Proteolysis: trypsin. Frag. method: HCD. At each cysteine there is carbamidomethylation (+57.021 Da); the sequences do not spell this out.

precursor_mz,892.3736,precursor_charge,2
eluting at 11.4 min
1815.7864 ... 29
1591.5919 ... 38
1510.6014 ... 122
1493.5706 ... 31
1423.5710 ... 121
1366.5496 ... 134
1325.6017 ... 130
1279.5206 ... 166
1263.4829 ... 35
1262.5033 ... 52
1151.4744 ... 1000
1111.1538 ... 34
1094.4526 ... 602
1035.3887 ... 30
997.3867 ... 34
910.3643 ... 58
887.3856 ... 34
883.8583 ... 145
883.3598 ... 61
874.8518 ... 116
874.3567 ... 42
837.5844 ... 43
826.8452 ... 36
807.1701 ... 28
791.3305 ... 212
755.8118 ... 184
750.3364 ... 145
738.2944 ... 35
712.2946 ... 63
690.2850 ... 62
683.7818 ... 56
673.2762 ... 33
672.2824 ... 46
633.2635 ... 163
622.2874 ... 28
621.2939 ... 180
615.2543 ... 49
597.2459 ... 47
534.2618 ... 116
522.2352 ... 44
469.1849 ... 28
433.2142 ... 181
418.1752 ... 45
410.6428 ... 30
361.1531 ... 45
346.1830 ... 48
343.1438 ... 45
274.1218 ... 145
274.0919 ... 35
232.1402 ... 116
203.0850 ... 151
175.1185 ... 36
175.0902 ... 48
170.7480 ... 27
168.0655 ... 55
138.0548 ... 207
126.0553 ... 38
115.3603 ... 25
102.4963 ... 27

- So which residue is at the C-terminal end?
  Arginine, symbol R.

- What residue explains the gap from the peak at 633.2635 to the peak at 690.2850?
  Gap of 57.0215 observed, consistent with residue mass 57.0215 for glycine (G).

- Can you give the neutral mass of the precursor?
  It comes to 1782.733 Da, via (m/z − 1.00728) × 2.

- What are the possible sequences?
  MAASGSQGPSCESTSNGR
P(correct): 0.99
Alternative assignments: none close

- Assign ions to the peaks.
    175.0902 a_2
  175.1185 y_1
  203.0850 b_2
  232.1402 y_2
  274.1218 b_3
  343.1438 b_4-18
  346.1830 y_3
  361.1531 b_4
  418.1752 b_5
  433.2142 y_4
  534.2618 y_5
  615.2543 b_7-18
  621.2939 y_6
  633.2635 b_7
  672.2824 b_8-18
  683.7818 y_13(2+)
  690.2850 b_8
  712.2946 y_14(2+)
  750.3364 y_7
  755.8118 y_15(2+)
  791.3305 y_16(2+)
  826.8452 y_17(2+)
  883.3598 precursor-18(2+)
  883.8583 precursor-17(2+)
  910.3643 y_8
  997.3867 y_9
  1094.4526 y_10
  1151.4744 y_11
  1262.5033 y_12-17
  1279.5206 y_12
  1366.5496 y_13
  1423.5710 y_14
  1493.5706 y_15-17
  1510.6014 y_15
  1591.5919 b_17-18

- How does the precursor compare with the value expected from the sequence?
  Using the theoretical m/z of 892.3703, one obtains an error of +3.7 ppm.

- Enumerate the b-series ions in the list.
  b2, b3, b4, b5, b7 and b8.

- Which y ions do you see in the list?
  y1, y2, y3, y4, y5, y6, y7, y8, y9, y10, y11, y12, y13, y14, y15, y16 and y17.

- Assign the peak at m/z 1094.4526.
  The m/z 1094.4526 peak is y_10, meaning the last 10 residues (PSCESTSNGR), charge 1+.